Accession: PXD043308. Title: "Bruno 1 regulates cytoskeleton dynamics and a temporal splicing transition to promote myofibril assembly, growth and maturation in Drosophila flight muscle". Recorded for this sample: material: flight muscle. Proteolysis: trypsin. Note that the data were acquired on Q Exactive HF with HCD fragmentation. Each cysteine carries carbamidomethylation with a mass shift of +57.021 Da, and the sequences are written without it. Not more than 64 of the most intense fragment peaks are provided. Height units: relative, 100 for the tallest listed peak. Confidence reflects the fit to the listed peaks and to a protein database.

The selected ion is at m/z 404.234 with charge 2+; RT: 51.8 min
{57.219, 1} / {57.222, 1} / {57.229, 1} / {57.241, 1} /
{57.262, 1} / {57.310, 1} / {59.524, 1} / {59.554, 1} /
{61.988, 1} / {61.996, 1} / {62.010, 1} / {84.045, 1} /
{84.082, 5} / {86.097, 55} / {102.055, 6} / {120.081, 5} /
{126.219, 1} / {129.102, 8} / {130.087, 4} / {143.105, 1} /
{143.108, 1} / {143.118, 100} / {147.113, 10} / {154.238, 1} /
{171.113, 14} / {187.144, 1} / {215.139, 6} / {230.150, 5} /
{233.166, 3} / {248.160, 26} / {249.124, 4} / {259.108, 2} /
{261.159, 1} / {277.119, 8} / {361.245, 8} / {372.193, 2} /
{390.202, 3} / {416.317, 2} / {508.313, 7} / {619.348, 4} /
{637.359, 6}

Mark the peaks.
84.045 is immonium E-H2O; 84.082 is immonium K-NH3; 86.097 is immonium L/I; 102.055 is immonium E; 120.081 is immonium F; 129.102 is y(1)-H2O; 130.087 is y(1)-NH3; 143.118 is a(2); 147.113 is y(1); 171.113 is b(2); 187.144 is int. LT-CO; 215.139 is int. LT; 230.150 is y(2)-H2O; 233.166 is int. FL-CO; 248.160 is y(2); 249.124 is int. EF-CO; 259.108 is int. EF-H2O; 261.159 is int. FL; 277.119 is int. EF; 361.245 is y(3); 372.193 is int. LEF-H2O; 390.202 is int. LEF; 508.313 is y(4); 619.348 is y(5)-H2O; 637.359 is y(5)

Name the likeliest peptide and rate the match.
GLEFLTK (confidence 99%)

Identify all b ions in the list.
b2.